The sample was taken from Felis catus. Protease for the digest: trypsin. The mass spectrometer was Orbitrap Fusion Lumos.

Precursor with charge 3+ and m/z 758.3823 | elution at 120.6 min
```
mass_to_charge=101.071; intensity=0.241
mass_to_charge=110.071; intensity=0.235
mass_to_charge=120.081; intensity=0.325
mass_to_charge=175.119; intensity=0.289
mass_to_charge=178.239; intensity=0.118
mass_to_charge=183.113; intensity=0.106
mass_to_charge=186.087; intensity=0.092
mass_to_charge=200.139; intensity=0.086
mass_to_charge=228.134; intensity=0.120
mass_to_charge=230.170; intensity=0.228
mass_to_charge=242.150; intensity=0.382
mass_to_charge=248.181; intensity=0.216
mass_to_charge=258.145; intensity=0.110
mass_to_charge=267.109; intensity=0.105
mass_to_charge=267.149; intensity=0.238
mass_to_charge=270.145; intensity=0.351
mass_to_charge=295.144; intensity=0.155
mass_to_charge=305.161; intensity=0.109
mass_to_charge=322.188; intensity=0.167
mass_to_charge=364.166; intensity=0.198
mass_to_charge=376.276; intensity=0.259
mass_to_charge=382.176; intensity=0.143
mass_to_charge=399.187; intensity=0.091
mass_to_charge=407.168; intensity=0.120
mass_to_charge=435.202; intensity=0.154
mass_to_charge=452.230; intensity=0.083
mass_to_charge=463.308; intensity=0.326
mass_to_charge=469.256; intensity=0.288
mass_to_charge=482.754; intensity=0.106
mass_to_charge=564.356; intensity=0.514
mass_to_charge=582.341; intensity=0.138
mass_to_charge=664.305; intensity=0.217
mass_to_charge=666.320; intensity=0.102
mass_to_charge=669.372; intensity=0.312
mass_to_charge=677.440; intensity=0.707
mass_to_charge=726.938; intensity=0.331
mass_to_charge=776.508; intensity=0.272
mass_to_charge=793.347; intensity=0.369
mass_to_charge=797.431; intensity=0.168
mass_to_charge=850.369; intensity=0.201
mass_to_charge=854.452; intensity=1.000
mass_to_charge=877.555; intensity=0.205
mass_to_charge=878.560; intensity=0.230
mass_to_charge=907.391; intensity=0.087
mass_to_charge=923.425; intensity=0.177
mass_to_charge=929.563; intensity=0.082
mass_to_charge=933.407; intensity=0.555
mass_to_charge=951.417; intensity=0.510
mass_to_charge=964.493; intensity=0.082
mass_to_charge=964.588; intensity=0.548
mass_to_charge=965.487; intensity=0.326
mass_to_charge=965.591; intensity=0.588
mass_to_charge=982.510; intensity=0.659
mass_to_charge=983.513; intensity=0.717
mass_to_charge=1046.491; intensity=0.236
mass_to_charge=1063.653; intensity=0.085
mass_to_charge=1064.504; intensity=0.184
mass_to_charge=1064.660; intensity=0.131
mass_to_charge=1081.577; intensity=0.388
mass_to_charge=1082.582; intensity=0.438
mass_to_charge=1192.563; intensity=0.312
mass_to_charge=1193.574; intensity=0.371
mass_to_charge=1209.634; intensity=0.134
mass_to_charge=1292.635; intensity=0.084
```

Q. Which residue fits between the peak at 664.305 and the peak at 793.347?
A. That is a gap of 129.042, so it matches glutamate (E) (residue mass 129.043).

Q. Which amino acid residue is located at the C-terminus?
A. Arginine (R)

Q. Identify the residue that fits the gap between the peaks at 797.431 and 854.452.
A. It works out to 57.021, which fits glycine (G) (residue mass 57.021).

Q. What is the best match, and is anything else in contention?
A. (+42.01)-AGVEQHEGTIQVQGQSLFFR
Match probability: 0.99

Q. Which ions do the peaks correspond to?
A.
  101.071 imm. Q
  110.071 imm. H
  120.081 imm. F
  175.119 y1
  186.087 int QG
  200.139 int QV-CO
  228.134 int QV
  242.150 a3
  267.109 int HE
  267.149 int FF-CO
  270.145 b3
  295.144 int FF
  305.161 y2-NH3
  322.188 y2
  399.187 b4
  452.230 y3-NH3
  469.256 y3
  482.754 y8-H2O++
  582.341 y4
  664.305 b6
  669.372 y5
  793.347 b7
  797.431 y6
  850.369 b8
  854.452 y7
  923.425 a9
  933.407 b9-H2O
  951.417 b9
  964.493 y8-H2O
  965.487 y8-NH3
  982.510 y8
  983.513 y8 isotope
  1046.491 b10-H2O
  1064.504 b10
  1081.577 y9
  1082.582 y9 isotope
  1192.563 b11
  1193.574 b11 isotope
  1209.634 y10

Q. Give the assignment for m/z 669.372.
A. m/z 669.372 represents y5, namely the last 5 residues (SLFFR), charge 1+.